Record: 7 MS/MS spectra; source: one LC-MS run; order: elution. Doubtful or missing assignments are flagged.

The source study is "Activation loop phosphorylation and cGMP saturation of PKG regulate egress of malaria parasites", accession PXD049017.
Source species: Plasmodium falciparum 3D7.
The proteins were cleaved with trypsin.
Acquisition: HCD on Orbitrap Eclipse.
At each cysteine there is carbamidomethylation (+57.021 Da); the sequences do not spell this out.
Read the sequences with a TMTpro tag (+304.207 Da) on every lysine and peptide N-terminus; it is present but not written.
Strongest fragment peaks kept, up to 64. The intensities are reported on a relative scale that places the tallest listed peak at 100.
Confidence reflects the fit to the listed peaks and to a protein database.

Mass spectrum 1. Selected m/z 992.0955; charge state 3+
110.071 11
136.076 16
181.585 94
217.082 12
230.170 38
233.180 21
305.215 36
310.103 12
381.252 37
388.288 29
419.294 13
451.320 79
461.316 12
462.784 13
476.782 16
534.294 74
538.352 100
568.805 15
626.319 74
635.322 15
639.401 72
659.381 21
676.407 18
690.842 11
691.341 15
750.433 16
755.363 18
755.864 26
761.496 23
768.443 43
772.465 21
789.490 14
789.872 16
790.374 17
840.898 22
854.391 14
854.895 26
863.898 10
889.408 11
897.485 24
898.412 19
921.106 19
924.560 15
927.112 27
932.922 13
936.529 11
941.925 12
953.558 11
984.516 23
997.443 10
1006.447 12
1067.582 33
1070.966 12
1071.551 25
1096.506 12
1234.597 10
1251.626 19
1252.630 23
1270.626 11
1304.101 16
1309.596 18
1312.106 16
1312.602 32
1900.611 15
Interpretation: RTNIYDS(ph)DEES(ph)ESSEETSK
Certainty: highly likely, 90%
Alternative assignments: RTNIYDS(ph)DEESES(ph)SEETSK [less likely, 5%]
Protein match: MSP7-like protein (PF3D7_1334500, Q8IDY3)
Protein's organism: Plasmodium falciparum
Order not fixed by the main ion series: T2-N3, S7-E12
Matched peaks (top candidate): y1+ (451.320), y2+ (538.352), y3+ (639.401), y4+ (768.443), y5+ (897.485), y6+ (984.516), y7+ (1071.551), b1+ (461.316), b3+ (676.407), b4+ (789.490), b5++ (476.782), b6+ (1067.582), b6++ (534.294), y4-H2O+ (750.433), b3-NH3+ (659.381), b4-NH3+ (772.465), b7-H3PO4++ (568.805), b8-H3PO4+ (1251.626), b8-H3PO4++ (626.319), b9-H3PO4++ (690.842), b10-H3PO4++ (755.363), a4+ (761.496), internal-ES (217.082), imm(Y) (136.076), intact tag (305.215), b9-H3PO4++ M+1 (691.341), b10-H3PO4++ M+1 (755.864), b8-H3PO4+ M+1 (1252.630)

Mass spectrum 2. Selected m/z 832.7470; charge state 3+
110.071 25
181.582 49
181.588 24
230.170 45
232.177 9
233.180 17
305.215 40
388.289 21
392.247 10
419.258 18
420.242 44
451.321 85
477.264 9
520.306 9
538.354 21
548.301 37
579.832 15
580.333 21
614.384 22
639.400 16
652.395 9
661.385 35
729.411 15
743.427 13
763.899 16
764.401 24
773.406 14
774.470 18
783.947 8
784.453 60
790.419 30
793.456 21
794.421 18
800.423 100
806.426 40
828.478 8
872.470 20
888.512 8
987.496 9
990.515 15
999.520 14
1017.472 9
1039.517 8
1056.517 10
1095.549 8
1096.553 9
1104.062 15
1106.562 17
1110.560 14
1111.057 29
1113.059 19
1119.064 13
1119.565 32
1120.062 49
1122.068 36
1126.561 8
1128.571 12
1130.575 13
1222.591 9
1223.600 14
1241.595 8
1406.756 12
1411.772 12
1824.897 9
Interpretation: DGAIINNRPSS(ph)DEEYK
Certainty: more likely than not, 80%
Alternative assignments: DGAIINNRPS(ph)SDEEYK [less likely, 15%]
Protein match: Niemann-Pick type C1-related protein (NCR1, Q8I266)
Protein's organism: Plasmodium falciparum
Matched peaks (top candidate): y1+ (451.321), y2+ (614.384), y3+ (743.427), y4+ (872.470), y5+ (987.496), b1+ (420.242), b2+ (477.264), b3+ (548.301), b4+ (661.385), b5+ (774.470), b6+ (888.512), b8++ (579.832), y6-H3PO4+ (1056.517), b11-H3PO4+ (1411.772), b12-H3PO4++ (763.899), a1+ (392.247), a3+ (520.306), intact tag (305.215), b8++ M+1 (580.333), b12-H3PO4++ M+1 (764.401)

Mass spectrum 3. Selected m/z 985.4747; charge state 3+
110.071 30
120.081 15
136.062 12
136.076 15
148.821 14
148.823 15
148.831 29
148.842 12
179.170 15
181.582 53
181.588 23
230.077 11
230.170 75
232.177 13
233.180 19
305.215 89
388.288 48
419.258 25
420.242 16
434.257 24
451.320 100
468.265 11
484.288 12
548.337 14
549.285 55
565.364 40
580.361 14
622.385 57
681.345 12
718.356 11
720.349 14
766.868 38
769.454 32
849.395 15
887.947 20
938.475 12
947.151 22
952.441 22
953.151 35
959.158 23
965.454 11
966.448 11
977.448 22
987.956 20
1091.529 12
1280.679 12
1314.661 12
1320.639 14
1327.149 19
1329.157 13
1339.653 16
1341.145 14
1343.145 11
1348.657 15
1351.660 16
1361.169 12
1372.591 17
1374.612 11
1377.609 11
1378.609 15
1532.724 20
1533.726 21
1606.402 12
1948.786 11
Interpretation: EDGNEGALRGGGDSNTS(ph)ALFGNK
Certainty: more likely than not, 70%
Alternative assignments: EDGNEGALRGGGDSNT(ph)SALFGNK [less likely, 15%]; EDGNEGALRGGGDS(ph)NTSALFGNK [less likely, 10%]
Protein match: DNA-directed RNA polymerase subunit (PF3D7_0318200, O77375)
Protein's organism: Plasmodium falciparum
Matched peaks (top candidate): y1+ (451.320), y2+ (565.364), y3+ (622.385), y4+ (769.454), b1+ (434.257), b2+ (549.285), b4+ (720.349), b5+ (849.395), b7+ (977.448), b13+ (1532.724), b13++ (766.868), y2-NH3+ (548.337), b17-H3PO4++ (952.441), b18-H3PO4++ (987.956), internal-GGD (230.077), imm(F) (120.081), intact tag (305.215), b13+ M+1 (1533.726)

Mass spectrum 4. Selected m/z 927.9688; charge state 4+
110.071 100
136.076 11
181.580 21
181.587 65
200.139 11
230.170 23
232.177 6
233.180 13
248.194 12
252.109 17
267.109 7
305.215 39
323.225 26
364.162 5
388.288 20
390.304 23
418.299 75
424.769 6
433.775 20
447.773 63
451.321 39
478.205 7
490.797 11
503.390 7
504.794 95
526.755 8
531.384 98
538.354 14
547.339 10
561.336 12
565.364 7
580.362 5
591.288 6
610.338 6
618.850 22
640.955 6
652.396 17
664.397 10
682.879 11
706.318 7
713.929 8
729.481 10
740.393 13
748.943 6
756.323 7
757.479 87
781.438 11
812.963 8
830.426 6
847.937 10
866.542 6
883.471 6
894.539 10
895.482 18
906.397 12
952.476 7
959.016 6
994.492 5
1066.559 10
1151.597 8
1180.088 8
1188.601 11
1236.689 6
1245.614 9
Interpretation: ILPEHNIDQDTNYEES(ph)VKNENSK
Certainty: almost certain, 98%
Protein match: Triose or hexose phosphate/phosphate translocator, putative (PF3D7_1218400, Q8I5M4)
Protein's organism: Plasmodium falciparum
Order not fixed by the main ion series: P3-E4, T11-N12, Y13-S16
Matched peaks: y1+ (451.321), y2+ (538.354), y3+ (652.396), y4+ (781.438), y5+ (895.482), y6++ (664.397), y7++ (713.929), b1+ (418.299), b2+ (531.384), b4+ (757.479), b5+ (894.539), b5++ (447.773), b6++ (504.794), b7++ (561.336), b8+ (1236.689), b8++ (618.850), b9++ (682.879), b10++ (740.393), b12++ (847.937), y9-H3PO4++ (812.963), y11-H3PO4++ (959.016), y13-H3PO4++ (1066.559), y16-H3PO4++ (1245.614), b8-NH3++ (610.338), a1+ (390.304), a2+ (503.390), a4+ (729.481), a5+ (866.542), internal-HN (252.109), internal-EH (267.109), internal-PEH (364.162), internal-PEHN (478.205), internal-PEHNI (591.288), internal-PEHNID (706.318), imm(H) (110.071), imm(Y) (136.076), intact tag (305.215)

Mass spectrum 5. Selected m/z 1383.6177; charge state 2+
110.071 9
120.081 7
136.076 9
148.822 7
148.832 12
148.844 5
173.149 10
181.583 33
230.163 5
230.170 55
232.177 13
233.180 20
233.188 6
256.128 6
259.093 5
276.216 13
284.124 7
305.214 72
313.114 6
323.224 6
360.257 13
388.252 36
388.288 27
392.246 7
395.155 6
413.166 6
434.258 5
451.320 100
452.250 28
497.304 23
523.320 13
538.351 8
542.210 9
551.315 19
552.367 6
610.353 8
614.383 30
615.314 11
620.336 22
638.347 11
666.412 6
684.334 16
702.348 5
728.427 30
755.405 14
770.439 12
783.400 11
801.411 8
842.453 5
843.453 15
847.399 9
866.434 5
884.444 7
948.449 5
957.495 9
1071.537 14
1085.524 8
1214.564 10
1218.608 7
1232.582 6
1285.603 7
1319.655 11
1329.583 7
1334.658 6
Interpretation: M(ox)YS(ph)YTSNEATFNNDNYK
Certainty: about even, 55%
Alternative assignments: M(ox)YSYT(ph)SNEATFNNDNYK [less likely, 25%]; M(ox)YSYTS(ph)NEATFNNDNYK [less likely, 15%]
Protein match: Syntaxin, Qa-SNARE family (PF3D7_1332000, Q8IE08)
Protein's organism: Plasmodium falciparum
Matched peaks (top candidate): y1+ (451.320), y2+ (614.383), y3+ (728.427), y4+ (843.453), y5+ (957.495), y6+ (1071.537), y7+ (1218.608), y8+ (1319.655), b1+ (452.250), b2+ (615.314), b2-CH4SO+ (551.315), b3-H3PO4+ (684.334), b4-H3PO4+ (847.399), b5-H3PO4+ (948.449), imm(F) (120.081), imm(Y) (136.076), intact tag (305.214)

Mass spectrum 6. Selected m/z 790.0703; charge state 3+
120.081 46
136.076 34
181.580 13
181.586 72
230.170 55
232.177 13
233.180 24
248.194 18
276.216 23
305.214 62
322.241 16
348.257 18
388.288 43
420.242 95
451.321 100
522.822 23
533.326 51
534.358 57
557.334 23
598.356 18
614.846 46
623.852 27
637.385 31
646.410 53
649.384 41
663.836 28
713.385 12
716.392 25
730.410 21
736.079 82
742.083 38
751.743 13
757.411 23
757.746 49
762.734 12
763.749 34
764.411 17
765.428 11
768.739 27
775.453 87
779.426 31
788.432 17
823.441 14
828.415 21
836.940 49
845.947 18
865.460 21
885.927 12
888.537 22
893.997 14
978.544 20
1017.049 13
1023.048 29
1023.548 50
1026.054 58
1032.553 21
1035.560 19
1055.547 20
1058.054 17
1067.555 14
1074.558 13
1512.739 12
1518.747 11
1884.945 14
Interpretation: DIIEIRS(ph)DLTDDM(ox)K
Certainty: almost certain, 98%
Protein match: SNF2 helicase, putative (PF3D7_0624600, C6KT82)
Protein's organism: Plasmodium falciparum
Order not fixed by the main ion series: S7-D8, L9-T10
Matched peaks: y1+ (451.321), y2+ (598.356), y3+ (713.385), y4+ (828.415), b1+ (420.242), b2+ (533.326), b3+ (646.410), b4+ (775.453), b5+ (888.537), b6++ (522.822), b8++ (663.836), b12++ (885.927), y2-CH4SO+ (534.358), y3-CH4SO+ (649.384), y4-CH4SO+ (764.411), y5-CH4SO+ (865.460), y6-CH4SO+ (978.544), b7-H3PO4++ (557.334), b8-H3PO4++ (614.846), b11-H3PO4++ (779.426), b12-H3PO4++ (836.940), precursor-H3PO4+++ (757.411), precursor-CH4SO+++ (768.739), intact tag (305.214), precursor-H3PO4+++ M+1 (757.746)

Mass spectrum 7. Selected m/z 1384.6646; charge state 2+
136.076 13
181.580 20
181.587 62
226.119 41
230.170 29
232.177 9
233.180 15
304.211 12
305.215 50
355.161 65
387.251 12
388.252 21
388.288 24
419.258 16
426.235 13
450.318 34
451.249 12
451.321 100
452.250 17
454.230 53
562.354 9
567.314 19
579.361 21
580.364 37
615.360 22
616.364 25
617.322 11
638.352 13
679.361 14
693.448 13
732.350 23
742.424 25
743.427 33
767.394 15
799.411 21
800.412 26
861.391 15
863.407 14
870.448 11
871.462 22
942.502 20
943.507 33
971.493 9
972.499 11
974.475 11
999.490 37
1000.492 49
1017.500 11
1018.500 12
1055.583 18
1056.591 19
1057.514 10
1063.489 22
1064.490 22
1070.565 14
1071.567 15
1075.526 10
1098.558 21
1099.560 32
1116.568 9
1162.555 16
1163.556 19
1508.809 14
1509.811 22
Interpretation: NM(ox)DDELT(ph)AINSDLNELEK
Certainty: about even, 40%
Alternative assignments: NM(ox)DDELTAINS(ph)DLNELEK [less likely, 20%]
Matched peaks (top candidate): y1+ (451.321), y2+ (580.364), y3+ (693.448), b1+ (419.258), y2-H2O+ (562.354), b3-CH4SO+ (617.322), b4-CH4SO+ (732.350), b5-CH4SO+ (861.391), b6-CH4SO+ (974.475), intact tag (305.215)